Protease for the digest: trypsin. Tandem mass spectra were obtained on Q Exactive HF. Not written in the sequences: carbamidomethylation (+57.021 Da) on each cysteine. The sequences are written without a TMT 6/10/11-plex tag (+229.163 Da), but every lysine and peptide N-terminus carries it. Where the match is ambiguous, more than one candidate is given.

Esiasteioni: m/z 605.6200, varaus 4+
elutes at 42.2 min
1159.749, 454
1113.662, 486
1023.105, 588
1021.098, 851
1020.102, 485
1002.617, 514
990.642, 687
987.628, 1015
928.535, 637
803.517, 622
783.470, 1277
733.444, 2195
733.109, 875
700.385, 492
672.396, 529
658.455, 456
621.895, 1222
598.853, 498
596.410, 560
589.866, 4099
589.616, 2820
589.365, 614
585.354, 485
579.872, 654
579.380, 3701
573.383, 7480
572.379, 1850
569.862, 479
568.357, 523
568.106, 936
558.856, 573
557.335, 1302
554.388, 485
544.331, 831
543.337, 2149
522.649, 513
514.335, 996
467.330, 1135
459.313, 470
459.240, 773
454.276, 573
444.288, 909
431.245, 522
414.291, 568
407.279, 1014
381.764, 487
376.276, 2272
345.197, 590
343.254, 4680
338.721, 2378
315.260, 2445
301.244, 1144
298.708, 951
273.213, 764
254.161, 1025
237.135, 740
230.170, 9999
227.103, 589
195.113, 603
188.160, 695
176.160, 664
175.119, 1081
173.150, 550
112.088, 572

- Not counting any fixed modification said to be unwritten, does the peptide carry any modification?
  Yes, specifically oxidation on M9.

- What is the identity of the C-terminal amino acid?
  K, lysine.

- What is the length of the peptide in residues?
  Residue count: 15.

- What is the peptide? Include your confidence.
  LPRPPPPEM[Oxidation]PESLKK
Probability correct: 0.90

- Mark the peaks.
    112.088 Imm-R-17
  230.170 intact tag
  298.708 b3^2
  315.260 a1
  338.721 b4-17^2
  343.254 b1
  376.276 y1
  444.288 b6^2
  467.330 y4^2
  557.335 b8^2
  579.380 b3-17
  589.616 p-64^4
  589.866 p-64^4 M+1
  596.410 b3
  1113.662 b8
  1159.749 y6

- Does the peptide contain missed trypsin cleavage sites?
  1, namely after K14.

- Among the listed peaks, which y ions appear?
  y1, y4 and y6.

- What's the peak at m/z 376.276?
  Ion y1 is the peak at m/z 376.276: the last residue (K), charge 1+.

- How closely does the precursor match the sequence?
  That is an error of +9.6 ppm, since the calculated m/z is 605.6142.